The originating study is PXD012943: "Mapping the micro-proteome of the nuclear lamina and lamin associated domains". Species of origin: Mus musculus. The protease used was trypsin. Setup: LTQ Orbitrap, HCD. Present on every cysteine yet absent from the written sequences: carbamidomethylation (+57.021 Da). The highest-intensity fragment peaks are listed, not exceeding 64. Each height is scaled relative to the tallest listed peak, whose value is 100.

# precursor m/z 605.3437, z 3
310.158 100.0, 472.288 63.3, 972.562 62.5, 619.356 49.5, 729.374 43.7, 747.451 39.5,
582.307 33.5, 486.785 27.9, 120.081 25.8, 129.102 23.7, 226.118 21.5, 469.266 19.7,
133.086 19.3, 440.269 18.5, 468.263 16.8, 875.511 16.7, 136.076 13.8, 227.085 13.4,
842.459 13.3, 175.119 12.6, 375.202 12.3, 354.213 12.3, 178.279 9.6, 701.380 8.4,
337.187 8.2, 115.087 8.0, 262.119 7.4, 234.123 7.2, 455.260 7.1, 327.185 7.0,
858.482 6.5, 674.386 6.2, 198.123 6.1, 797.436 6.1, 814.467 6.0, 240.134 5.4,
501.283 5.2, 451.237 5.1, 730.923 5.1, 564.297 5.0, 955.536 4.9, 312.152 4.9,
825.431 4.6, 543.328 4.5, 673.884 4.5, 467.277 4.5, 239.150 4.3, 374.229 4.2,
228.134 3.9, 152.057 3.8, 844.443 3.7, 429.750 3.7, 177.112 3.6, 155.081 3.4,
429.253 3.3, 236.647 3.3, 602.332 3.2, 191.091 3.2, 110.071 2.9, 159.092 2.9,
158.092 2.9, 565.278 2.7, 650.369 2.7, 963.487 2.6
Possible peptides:
1. K(+226.08)LNFLPQKFPSLR: 65%
Neutral mass: 1813.009 Da
Annotation: Imm-F (120.081) | y_1-17 (158.092) | y_1 (175.119) | int(PQ-28) (198.123) | int(PQ) (226.118) | y_4-17^2 (228.134) | int(NF-28) (234.123) | y_4^2 (236.647) | int(NF) (262.119) | a_1 (327.185) | int(PQK) (354.213) | y_6^2 (374.229) | int(LNF) (375.202) | y_7-18^2 (429.253) | y_7-17^2 (429.750) | a_2 (440.269) | b_2-17 (451.237) | y_4-17 (455.260) | b_2 (468.263) | y_4 (472.288) | y_8^2 (486.785) | int(PQKF) (501.283) | y_9^2 (543.328) | b_3-18 (564.297) | b_3-17 (565.278) | b_3 (582.307) | y_5-17 (602.332) | y_5 (619.356) | y_11^2 (673.884) | y_11^2+i (674.386) | a_4 (701.380) | b_4 (729.374) | y_6 (747.451) | a_5 (814.467) | b_5-17 (825.431) | b_5 (842.459) | y_7-17 (858.482) | y_7 (875.511) | y_8-17 (955.536) | y_8 (972.562)